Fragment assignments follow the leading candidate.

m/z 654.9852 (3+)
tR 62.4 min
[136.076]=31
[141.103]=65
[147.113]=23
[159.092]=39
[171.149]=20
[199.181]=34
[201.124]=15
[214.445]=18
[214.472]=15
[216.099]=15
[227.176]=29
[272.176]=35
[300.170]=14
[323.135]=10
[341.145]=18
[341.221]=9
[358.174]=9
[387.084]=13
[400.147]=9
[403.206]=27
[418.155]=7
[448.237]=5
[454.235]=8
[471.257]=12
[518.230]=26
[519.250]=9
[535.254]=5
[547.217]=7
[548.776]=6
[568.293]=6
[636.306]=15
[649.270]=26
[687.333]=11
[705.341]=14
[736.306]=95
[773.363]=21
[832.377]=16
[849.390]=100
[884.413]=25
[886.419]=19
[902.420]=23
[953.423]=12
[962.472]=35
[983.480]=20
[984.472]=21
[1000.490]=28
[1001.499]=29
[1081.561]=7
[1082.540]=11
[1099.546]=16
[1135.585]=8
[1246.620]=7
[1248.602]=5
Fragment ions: 147.113 y1 +K, 535.254 y4 +EQM, 636.306 y5 +T, 773.363 y6 +H, 1000.490 y8 +NL, 1099.546 y9 +V, 1246.620 y10 +F, 832.377 y14^2, 300.170 b2 +IW, 518.230 y4-17, 983.480 y8-17, 1081.561 y9-18, 1082.540 y9-17, 272.176 a2, 418.155 int. DTNS, 159.092 immonium W, 1001.499 y8 isotope
Rank 1: IWDTNSFVNLHTEQMK
Certainty: high
Modifications: none
Elemental formula: C87H131N23O27S
Precursor error: +1.6 ppm
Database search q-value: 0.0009
Taxon: Plasmodium falciparum
Precursor neutral mass: 1961.934 Da
Residues the ladder does not order: I1-W2, D3-S6, N9-L10, E13-M15

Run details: Biological source: Plasmodium falciparum 3D7. The study identifies proteins associated with var virulence gene regulatory elements in Plasmodium falciparum by targeting a tagged, catalytically inactive Cas9 to var promoters or introns, cross-linking, and immunoprecipitating chromatin for label-free proteomics. A non-targeted dCas9 strain served as background control, with replicate immunoprecipitations per strain. Experimental condition: strain: 3D7. Peptides were produced with trypsin as the protease. The spectra come from Q Exactive HF-X, and fragmentation was by HCD.